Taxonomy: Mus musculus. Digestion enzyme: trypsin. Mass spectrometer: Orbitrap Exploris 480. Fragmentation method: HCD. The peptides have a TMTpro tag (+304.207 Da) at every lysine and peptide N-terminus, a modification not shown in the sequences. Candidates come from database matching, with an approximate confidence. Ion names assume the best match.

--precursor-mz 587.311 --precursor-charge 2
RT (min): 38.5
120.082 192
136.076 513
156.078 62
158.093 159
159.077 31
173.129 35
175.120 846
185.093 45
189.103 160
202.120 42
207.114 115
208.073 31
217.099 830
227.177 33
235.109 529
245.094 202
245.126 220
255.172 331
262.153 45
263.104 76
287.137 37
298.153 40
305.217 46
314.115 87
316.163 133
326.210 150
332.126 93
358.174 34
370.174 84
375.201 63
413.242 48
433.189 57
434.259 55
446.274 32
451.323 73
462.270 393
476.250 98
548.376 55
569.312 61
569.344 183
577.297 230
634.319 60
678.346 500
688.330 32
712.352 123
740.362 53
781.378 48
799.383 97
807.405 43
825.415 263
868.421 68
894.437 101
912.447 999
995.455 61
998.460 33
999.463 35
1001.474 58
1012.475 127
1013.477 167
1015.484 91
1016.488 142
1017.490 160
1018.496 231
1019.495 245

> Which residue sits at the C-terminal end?
R (arginine).

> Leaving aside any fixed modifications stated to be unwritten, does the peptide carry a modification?
No modification to report.

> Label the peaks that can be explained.
- 136.076: Y immonium
- 158.093: y_1-NH3
- 175.120: y_1
- 245.126: y_2-NH3
- 262.153: y_2
- 305.217: cleaved tag
- 434.259: b_1
- 462.270: y_4
- 577.297: y_5
- 712.352: b_3
- 740.362: y_6
- 781.378: b_4-H2O
- 799.383: b_4

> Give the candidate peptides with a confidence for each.
EYDSISR
Reliability: 99%